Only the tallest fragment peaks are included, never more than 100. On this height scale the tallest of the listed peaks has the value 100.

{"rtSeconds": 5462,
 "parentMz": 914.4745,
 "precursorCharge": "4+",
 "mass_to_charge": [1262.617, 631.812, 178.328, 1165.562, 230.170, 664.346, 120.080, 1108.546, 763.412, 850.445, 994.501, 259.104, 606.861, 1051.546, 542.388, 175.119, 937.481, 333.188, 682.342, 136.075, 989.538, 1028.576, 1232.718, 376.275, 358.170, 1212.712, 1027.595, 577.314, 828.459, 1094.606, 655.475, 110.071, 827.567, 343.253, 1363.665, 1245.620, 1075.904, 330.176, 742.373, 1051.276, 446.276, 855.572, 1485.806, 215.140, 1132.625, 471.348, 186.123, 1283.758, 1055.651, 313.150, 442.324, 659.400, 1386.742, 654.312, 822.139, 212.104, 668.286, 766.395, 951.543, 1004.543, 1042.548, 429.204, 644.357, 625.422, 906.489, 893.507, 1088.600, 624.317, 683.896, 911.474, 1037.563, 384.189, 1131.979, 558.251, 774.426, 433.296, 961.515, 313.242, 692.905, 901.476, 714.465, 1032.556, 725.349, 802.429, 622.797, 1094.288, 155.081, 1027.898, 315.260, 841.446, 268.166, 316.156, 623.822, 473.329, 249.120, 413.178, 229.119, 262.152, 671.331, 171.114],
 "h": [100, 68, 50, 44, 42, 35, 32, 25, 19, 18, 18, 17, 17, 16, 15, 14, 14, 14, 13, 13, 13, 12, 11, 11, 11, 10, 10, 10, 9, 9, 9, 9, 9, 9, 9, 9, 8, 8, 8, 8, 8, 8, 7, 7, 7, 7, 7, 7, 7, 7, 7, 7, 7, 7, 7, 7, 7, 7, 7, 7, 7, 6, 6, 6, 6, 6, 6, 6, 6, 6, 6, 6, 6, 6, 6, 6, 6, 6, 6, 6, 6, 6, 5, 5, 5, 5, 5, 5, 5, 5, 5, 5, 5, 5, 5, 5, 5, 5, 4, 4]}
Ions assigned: 175.119 [y(1) +R], 262.152 [y(2) +S], 333.188 [y(3) +A], 446.276 [y(4) +I], 577.314 [y(5) +M], 664.346 [y(6) +S], 763.412 [y(7) +V], 850.445 [y(8) +S], 937.481 [y(9) +S], 994.501 [y(10) +G], 1108.546 [y(12) +GG], 1165.562 [y(13) +G], 1262.617 [y(14) +P], 631.812 [y(14)(2+)], 1363.665 [y(15) +T], 682.342 [y(15)(2+)], 259.104 [b(3) +SGN], 358.170 [b(4) +V], 429.204 [b(5) +A], 558.251 [b(6) +E], 671.331 [b(7) +L], 742.373 [b(8) +A], 1212.712 [b(10) +LK(+229.16)], 606.861 [b(10)(2+)], 1283.758 [b(11) +A], 692.905 [b(12)(2+) +T], 654.312 [b(7)-NH3], 725.349 [b(8)-NH3], 683.896 [b(12)-H2O(2+)], 330.176 [a(4)], 155.081 [internal PG], 171.114 [internal VA], 212.104 [internal PGG], 215.140 [internal TL], 229.119 [internal VE], 313.150 [internal TPGG], 413.178 [internal PGGGGS], 471.348 [internal LK(+229.16)], 542.388 [internal ALK(+229.16)], 655.475 [internal LALK(+229.16)], 120.080 [imm(F)], 230.170 [cleaved tag]
Leading candidate: SGNVAELALK(+229.16)ATLVESSTSGFTPGGGGSSVSMIASR
Conf.: 0.99
Other possibilities: none
Theoretical neutral mass: 3653.8773 Da; Bond coverage: 23 of 35; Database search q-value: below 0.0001; From protein: Nuclear autoantigenic sperm protein (NASP, P49321); Location: 662-697; Observed mass: 3653.869 Da; Order not shown by the fragments: S1-N3, L9-K10, L13-F21

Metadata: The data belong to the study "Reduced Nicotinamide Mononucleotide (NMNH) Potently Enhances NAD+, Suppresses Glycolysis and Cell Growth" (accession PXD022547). Organism of origin: Homo sapiens. The sample: material: cultured cells. Digestion of the proteins employed trypsin. Fragment spectra were generated by HCD and measured on Orbitrap Fusion Lumos.